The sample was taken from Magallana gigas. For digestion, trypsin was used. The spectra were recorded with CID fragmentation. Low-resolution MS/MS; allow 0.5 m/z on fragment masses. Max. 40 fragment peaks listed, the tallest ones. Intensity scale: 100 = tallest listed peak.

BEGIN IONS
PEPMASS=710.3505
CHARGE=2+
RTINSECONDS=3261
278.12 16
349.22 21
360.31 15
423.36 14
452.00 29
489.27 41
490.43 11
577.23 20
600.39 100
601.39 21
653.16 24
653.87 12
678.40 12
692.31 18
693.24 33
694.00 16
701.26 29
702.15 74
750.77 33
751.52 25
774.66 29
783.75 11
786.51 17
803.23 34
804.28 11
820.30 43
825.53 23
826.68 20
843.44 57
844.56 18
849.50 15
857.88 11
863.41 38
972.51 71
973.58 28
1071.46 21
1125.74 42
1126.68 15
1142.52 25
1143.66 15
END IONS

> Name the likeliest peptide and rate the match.
YNAVEGWPELNK
Probability correct: 99%

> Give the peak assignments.
278.12 = b2, 349.22 = b3, 577.23 = b5, 600.39 = y5, 601.39 = y5+i, 701.26 = precursor-H2O(2+), 702.15 = precursor-NH3(2+), 786.51 = y6, 820.30 = b7, 843.44 = y7, 844.56 = y7+i, 972.51 = y8, 973.58 = y8+i, 1071.46 = y9, 1142.52 = y10 or b10-NH3

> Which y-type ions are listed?
y5, y6, y7, y8 and y9.

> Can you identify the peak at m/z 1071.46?
mz=1071.46; ion=y9; description=the last 9 residues (VEGWPELNK), charge 1+

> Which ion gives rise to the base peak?
At m/z 600.39 the ion is y5, which denotes the last 5 residues (PELNK), charge 1+.